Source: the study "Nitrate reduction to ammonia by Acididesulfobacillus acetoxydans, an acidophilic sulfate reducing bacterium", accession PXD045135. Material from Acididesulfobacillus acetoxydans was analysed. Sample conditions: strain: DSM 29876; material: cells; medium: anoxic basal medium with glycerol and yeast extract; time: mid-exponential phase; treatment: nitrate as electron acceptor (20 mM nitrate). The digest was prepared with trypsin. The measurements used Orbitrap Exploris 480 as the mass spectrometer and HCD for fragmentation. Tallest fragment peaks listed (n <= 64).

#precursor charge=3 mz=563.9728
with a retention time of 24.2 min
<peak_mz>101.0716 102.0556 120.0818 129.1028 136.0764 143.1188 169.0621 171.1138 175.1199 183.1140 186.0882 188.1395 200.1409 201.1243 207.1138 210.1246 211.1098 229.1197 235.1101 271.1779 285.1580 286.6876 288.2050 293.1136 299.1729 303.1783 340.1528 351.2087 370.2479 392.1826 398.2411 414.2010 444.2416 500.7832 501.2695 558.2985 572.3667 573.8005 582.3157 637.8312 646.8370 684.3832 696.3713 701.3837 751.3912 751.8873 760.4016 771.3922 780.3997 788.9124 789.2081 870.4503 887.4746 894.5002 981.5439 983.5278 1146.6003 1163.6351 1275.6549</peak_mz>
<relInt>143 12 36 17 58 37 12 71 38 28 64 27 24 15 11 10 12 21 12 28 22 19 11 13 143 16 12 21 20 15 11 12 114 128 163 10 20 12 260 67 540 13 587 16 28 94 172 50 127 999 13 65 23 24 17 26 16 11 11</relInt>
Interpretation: IGQVEYLGEELRQR - 99%
Modified residues: none | Formula: C73H120N22O24 | Calculated monoisotopic mass: 1688.8846 Da | Precursor mass error: +7.1 ppm | Explained intensity: 89% | Bonds covered: 11 of 13 | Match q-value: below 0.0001 | Protein's organism: Acididesulfobacillus acetoxydans
Labelled peaks: [(788.9124, "y13++"), (696.3713, "y11++"), (646.8370, "y10++"), (582.3157, "y9++"), (760.4016, "y12++"), (101.0716, "Imm-Q"), (299.1729, "b3"), (500.7832, "y8++"), (780.3997, "y13-NH3++"), (444.2416, "y7++"), (751.8873, "y12-NH3++"), (171.1138, "b2"), (637.8312, "y10-H2O++"), (870.4503, "y7-NH3"), (186.0882, "int GQ"), (136.0764, "Imm-Y"), (175.1199, "y1"), (143.1188, "a2"), (751.3912, "y12-H2O++"), (271.1779, "a3"), (983.5278, "y8-NH3"), (887.4746, "y7"), (285.1580, "int GQV"), (351.2087, "y5++"), (229.1197, "int VE"), (370.2479, "a4"), (572.3667, "y4"), (286.6876, "y4++"), (303.1783, "y2"), (1146.6003, "y9-NH3"), (201.1243, "int VE-CO"), (392.1826, "int VEY"), (684.3832, "y5-NH3"), (293.1136, "int EY"), (102.0556, "Imm-E"), (573.8005, "y9-NH3++"), (211.1098, "int VE-H2O"), (414.2010, "int GQVE"), (398.2411, "b4"), (558.2985, "precursor-NH3+++")]